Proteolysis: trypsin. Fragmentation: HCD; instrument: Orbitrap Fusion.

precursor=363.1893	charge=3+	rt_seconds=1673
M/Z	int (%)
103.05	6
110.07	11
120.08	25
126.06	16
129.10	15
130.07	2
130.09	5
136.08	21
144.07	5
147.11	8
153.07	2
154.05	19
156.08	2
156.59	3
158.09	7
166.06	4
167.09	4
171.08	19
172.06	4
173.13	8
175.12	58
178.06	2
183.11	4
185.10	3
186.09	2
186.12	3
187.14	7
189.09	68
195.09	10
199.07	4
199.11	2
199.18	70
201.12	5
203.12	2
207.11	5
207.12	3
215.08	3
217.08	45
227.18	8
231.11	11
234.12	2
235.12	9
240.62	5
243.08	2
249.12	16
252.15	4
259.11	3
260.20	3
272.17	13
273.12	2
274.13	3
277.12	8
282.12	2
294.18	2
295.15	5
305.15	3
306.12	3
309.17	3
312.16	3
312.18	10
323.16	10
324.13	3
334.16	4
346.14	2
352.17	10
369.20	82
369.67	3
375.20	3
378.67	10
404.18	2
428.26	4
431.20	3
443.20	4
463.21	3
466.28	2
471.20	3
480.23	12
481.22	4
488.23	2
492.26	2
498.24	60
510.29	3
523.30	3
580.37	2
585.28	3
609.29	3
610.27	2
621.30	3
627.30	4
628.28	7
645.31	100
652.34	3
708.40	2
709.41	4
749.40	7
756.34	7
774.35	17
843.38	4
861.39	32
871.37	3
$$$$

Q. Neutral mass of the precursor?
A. 1086.546 Da, calculated as (m/z − 1.00728) × 3.

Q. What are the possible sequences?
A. LISEFEGHR, very strong, 99%

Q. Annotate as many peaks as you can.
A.
645.31  y5+
369.20  y3+
199.18  a2+
189.09  internal-SE-CO
498.24  y4+
175.12  y1+
217.08  internal-SE
861.39  y7+
120.08  imm F
774.35  y6+
249.12  internal-EF-CO
480.23  y4-H2O+
110.07  imm H
323.16  y5++
195.09  internal-GH
312.18  y2+
378.67  y6-H2O++
352.17  y3-NH3+
227.18  b2+
277.12  internal-EF
173.13  internal-IS-CO
628.28  y5-NH3+
158.09  y1-NH3+
756.34  y6-H2O+
201.12  internal-IS
295.15  y2-NH3+
240.62  y4-H2O++
167.09  internal-GH-CO
199.07  internal-SE-H2O
481.22  y4-NH3+
627.30  y5-H2O+
183.11  internal-IS-H2O
843.38  y7-H2O+
185.10  y3++
471.20  internal-FEGH
306.12  internal-EGH-H2O
324.13  internal-EGH
259.11  internal-EF-H2O
156.59  y2++
431.20  y7++

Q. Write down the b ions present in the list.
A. b2.